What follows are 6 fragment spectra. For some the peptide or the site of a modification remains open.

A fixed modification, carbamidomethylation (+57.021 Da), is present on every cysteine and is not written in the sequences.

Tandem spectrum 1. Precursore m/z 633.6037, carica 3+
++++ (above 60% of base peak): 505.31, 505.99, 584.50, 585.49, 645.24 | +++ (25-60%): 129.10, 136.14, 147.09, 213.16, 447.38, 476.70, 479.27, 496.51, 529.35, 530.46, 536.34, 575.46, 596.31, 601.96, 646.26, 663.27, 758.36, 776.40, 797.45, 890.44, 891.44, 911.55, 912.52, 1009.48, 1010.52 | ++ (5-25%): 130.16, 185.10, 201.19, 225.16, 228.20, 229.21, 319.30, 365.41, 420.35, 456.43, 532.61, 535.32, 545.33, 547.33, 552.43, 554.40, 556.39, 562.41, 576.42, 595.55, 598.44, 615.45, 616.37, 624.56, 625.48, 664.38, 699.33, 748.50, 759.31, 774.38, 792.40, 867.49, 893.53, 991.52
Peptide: SHSS[Phospho]PSLNPDTS[Phospho]PITAK
Confidence: 0.50
Runners-up: SHSS[Phospho]PSLNPDT[Phospho]SPITAK, 0.20; SHS[Phospho]SPSLNPDTS[Phospho]PITAK, 0.15; SHS[Phospho]SPSLNPDT[Phospho]SPITAK, 0.05
The peaks do not settle the modification site.
Organism: Homo sapiens
Fragment assignments for the first candidate:
y1	147.09
y3	319.30
y5	529.35
y7	797.45
y8	912.52
y9	1009.48
y9(2+)	505.31
y10(2+)	562.41
b2	225.16
b4	479.27
b6	663.27
b7	776.40
b8	890.44
y1-H2O	129.10
y2-NH3	201.19
y6-H3PO4	598.44
y9-H3PO4	911.55
y9-H2O	991.52
b6-H2O	645.24
b7-H2O	758.36
b8-H3PO4 or b15-H3PO4(2+)	792.40
b6-H2O 13C	646.26
b7-H2O 13C	759.31
y9 13C	1010.52

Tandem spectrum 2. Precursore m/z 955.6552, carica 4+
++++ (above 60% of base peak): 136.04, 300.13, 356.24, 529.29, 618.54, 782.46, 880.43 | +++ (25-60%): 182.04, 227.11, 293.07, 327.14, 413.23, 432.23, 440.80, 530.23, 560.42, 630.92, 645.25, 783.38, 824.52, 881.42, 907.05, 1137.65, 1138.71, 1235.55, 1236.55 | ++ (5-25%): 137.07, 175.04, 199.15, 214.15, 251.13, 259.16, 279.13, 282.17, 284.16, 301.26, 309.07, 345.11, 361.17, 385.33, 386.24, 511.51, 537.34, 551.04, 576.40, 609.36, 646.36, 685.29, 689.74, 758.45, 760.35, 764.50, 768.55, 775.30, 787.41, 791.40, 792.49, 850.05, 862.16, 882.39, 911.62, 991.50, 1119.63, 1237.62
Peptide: unidentified

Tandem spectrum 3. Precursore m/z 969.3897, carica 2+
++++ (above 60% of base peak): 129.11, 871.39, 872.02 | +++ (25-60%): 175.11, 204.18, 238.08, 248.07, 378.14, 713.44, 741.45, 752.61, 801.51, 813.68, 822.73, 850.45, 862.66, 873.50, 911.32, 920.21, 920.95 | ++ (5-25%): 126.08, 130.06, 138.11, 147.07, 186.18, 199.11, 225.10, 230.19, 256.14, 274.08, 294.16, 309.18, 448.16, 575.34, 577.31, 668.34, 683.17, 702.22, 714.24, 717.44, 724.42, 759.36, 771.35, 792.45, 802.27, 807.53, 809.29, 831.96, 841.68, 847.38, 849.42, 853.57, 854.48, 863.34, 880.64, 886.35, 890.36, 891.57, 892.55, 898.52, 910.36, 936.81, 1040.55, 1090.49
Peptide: S[Phospho]APAS[Phospho]PVQS[Phospho]PAKEAETK
Confidence: 0.99
Organism: Homo sapiens
Fragment assignments:
y1	147.07
y2	248.07
y4	448.16
y5	577.31
y8	873.50
y9	1040.55
y15(2+)	850.45
b8	898.52
y1-H2O	129.11
y2-H2O	230.19
y7-NH3	759.36
y15-H3PO4(2+)	801.51
b3-H3PO4	238.08
b4-H3PO4	309.18
parent-H3PO4(2+)	920.21

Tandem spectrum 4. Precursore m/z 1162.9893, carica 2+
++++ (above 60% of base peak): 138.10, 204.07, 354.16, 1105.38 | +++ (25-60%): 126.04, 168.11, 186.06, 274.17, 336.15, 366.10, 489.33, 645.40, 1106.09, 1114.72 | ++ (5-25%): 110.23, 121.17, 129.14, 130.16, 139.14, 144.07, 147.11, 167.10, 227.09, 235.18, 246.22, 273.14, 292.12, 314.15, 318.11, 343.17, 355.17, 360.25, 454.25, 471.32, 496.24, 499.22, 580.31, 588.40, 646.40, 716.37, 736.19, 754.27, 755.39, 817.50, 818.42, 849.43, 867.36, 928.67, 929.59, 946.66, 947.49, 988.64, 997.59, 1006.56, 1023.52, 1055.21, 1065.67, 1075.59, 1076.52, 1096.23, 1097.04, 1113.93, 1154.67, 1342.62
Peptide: SEHPESSLS[Phospho]SEEETAGVENVK
Confidence: 0.65
Runners-up: SEHPESSLSS[Phospho]EEETAGVENVK, 0.30
The peaks do not settle the modification site.
Organism: Homo sapiens
Fragment assignments for the first candidate:
y1	147.11
y2	246.22
y3	360.25
y4	489.33
y5	588.40
y6	645.40
y7	716.37
y8	817.50
y9	946.66
y10	1075.59
y19(2+)	1055.21
b3	354.16
b5	580.31
b7	754.27
b8	867.36
y1-H2O	129.14
y4-H2O	471.32
b3-H2O	336.15
b8-H2O	849.43
b10-H3PO4	1023.52
imm. H	110.23
b3 13C	355.17
y8 13C	818.42

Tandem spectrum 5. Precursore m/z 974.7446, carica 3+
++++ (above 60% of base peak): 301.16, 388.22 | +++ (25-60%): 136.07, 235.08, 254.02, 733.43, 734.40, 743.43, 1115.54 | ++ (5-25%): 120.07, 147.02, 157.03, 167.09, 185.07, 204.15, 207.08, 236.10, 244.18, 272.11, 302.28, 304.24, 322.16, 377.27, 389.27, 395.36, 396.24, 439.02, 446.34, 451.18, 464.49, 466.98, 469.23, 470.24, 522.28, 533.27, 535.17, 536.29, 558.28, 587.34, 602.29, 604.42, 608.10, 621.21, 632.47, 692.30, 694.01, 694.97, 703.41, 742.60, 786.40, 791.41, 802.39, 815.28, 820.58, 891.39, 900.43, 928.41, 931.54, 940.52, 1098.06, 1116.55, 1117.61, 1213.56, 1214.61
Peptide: AYSYFASSS[Phospho]PPLSPSSPSES[Phospho]PTFSPGK
Confidence: 0.55
Runners-up: AYSYFASS[Phospho]SPPLSPSSPSES[Phospho]PTFSPGK, 0.15; AYSYFAS[Phospho]SSPPLSPSSPSES[Phospho]PTFSPGK, 0.15
The peaks do not settle the modification site.
Organism: Homo sapiens
Fragment assignments for the first candidate:
y1	147.02
y2	204.15
y3	301.16
y4	388.22
y5	535.17
y7	733.43
y8	900.43
y11	1213.56
y15(2+)	786.40
y17(2+)	891.39
b2	235.08
b3	322.16
b6	703.41
y8-H3PO4	802.39
y11-H3PO4	1115.54
b3-H2O	304.24
a2	207.08
imm. F	120.07
imm. Y	136.07
y4 13C	389.27

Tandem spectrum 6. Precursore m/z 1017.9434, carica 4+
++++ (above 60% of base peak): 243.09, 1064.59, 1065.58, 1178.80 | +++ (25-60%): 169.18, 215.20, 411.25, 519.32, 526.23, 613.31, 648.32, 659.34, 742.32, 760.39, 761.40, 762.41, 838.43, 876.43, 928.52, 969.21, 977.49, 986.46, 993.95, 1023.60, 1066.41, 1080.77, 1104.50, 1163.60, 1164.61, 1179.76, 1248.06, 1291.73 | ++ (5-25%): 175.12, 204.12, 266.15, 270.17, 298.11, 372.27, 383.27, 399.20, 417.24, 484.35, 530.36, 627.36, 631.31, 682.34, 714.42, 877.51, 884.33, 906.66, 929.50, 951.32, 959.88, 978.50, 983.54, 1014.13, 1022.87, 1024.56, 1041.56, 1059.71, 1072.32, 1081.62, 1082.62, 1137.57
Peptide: no reliable match

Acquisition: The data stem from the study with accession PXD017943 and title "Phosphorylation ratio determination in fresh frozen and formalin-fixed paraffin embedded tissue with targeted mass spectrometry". This one is from Homo sapiens. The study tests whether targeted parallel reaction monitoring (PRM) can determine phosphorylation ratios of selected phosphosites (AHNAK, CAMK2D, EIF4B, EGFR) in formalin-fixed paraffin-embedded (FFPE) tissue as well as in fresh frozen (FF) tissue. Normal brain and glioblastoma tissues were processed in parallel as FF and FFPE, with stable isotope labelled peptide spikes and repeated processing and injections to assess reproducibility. Instrument of acquisition: Orbitrap Fusion Lumos. Fragment m/z values are accurate only to about 0.5.